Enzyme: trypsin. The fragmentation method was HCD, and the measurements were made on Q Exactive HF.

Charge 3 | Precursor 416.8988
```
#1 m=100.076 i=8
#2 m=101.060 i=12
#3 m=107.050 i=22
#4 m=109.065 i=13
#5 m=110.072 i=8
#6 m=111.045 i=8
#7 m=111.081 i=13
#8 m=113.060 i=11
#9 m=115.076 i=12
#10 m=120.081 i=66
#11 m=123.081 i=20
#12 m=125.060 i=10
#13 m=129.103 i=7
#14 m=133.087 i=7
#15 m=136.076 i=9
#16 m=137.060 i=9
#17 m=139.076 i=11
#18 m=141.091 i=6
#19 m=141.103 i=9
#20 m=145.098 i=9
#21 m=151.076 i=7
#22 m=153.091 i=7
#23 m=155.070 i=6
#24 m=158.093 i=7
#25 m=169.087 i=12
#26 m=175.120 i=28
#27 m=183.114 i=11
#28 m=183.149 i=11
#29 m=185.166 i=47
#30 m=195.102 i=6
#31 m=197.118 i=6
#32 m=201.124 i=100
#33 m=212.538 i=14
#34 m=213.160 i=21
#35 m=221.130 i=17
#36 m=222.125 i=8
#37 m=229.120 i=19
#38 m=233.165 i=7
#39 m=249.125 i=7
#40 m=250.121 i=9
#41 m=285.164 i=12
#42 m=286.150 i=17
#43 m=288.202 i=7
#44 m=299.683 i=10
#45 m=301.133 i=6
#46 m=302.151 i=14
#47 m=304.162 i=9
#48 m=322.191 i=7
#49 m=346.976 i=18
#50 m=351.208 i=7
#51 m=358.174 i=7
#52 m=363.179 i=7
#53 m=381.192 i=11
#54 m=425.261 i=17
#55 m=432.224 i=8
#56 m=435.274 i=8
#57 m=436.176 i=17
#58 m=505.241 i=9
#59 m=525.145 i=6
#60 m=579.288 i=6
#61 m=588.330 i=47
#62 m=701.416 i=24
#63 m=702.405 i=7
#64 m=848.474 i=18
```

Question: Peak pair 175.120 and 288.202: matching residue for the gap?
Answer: Difference 113.082, in line with leucine or isoleucine (L/I) (residue mass 113.084).

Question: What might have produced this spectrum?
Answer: DLATFLYHLR (0.99)

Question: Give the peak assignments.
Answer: 175.120 [y1], 288.202 [y2], 425.261 [y3], 588.330 [y4], 701.416 [y5], 351.208 [y5++], 848.474 [y6], 229.120 [b2], 158.093 [y1-NH3], 286.150 [y4-NH3++], 201.124 [a2], 221.130 [int TF-CO], 249.125 [int TF], 301.133 [int YH], 110.072 [immonium H], 120.081 [immonium F], 136.076 [immonium Y]

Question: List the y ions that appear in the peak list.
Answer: y1, y2, y3, y4, y5 and y6.

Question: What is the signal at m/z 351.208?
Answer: The peak at m/z 351.208 is assigned to y5++, which represents the last 5 residues (LYHLR), charge 2+.

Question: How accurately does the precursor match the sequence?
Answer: Referenced to the computed m/z of 416.8960, the error is +6.6 ppm.